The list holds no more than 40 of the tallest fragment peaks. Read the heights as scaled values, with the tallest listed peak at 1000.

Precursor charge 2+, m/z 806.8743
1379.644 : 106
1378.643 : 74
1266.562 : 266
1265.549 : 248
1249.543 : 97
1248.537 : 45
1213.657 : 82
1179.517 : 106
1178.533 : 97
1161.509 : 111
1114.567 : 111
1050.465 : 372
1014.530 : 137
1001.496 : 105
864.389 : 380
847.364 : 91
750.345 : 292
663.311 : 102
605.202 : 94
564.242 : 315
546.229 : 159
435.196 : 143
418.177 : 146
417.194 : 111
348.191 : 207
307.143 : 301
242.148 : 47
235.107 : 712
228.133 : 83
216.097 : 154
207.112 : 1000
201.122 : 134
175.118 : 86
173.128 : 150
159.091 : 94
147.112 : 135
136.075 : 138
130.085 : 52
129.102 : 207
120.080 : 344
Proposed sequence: SFLSQWNSVEQC(+57.02)K
ID confidence: near certain
PTMs: carbamidomethylation on C12
Monoisotopic mass: 1611.7351 Da
Precursor error: -0.7 ppm
Explained intensity: 84%
Backbone bonds with an ion: 10 of 12
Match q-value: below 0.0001
Organism: Mytilus edulis
Neutral mass: 1611.734 Da
Order taken from the database: S1-F2, S4-Q5
Annotation:
ion	m/z
imm. F	120.080
y(1)-H2O	129.102
y(1)-NH3	130.085
y(1)	147.112
imm. W	159.091
int LS-CO	173.128
int LS	201.122
a(2)	207.112
int SQ	216.097
b(2)	235.107
y(2)	307.143
b(3)	348.191
y(3)-NH3	418.177
y(3)	435.196
y(4)-H2O	546.229
y(4)	564.242
y(5)	663.311
y(6)	750.345
y(7)-NH3	847.364
y(7)	864.389
y(8)	1050.465
b(10)-NH3	1161.509
b(10)	1178.533
y(10)-NH3	1248.537
y(10)	1265.549
y(10) M+1	1266.562
y(11)	1378.643
y(11) M+1	1379.644

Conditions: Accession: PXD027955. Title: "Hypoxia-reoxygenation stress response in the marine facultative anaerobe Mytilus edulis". Material from Mytilus edulis was analysed. Sample details: material: digestive gland mitochondria; extract: phosphoprotein enrichment; treatment: normoxic control. Proteins were proteolysed with trypsin. Recorded on Q Exactive.